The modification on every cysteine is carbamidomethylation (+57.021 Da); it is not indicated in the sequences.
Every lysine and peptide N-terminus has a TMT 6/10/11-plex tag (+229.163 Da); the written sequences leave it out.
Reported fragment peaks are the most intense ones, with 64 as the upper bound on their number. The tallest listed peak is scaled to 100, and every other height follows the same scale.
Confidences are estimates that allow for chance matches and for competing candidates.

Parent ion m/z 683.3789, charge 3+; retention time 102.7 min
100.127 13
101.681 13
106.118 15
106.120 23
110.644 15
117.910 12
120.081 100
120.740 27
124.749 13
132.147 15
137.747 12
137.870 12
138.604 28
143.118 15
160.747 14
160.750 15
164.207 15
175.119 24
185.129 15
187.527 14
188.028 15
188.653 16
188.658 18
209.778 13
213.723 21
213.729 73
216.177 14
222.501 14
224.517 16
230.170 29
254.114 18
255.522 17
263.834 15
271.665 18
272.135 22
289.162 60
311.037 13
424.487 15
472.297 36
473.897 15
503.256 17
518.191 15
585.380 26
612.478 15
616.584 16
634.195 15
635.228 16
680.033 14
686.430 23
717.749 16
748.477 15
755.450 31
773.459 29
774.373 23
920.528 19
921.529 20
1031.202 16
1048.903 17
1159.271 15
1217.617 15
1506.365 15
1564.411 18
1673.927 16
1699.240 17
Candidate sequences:
1) LEITSFALAVEAAVDNR	almost certain, 99%
Molecular formula: C88[13C]4H151N22[15N]O29; Monoisotopic mass: 2047.1153 Da; Mass error: -0.2 ppm; Cleavages seen: 9 of 16; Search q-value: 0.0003; Measured neutral mass: 2047.115 Da; Stretches of unproven order: L1-E2, A7-V10, E11-A13, V14-D15
Assignments: 120.081 = Imm-F; 175.119 = y1; 230.170 = intact tag; 272.135 = y2-17; 289.162 = y2; 472.297 = b2; 503.256 = y4; 585.380 = b3; 686.430 = b4; 755.450 = b5-18; 773.459 = b5; 774.373 = y7; 920.528 = b6; 921.529 = b6 13C

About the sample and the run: Sample from Drosophila melanogaster. The sample: material: whole embryos; time: 3-5 h after egg laying (post-MZT); extract: iPOND streptavidin pull-down of EdU-labelled nascent chromatin; multiplexed conditions: EdU pulse and thymidine chase replicates. Protein digestion was performed with trypsin. MS2 fragmentation method: HCD.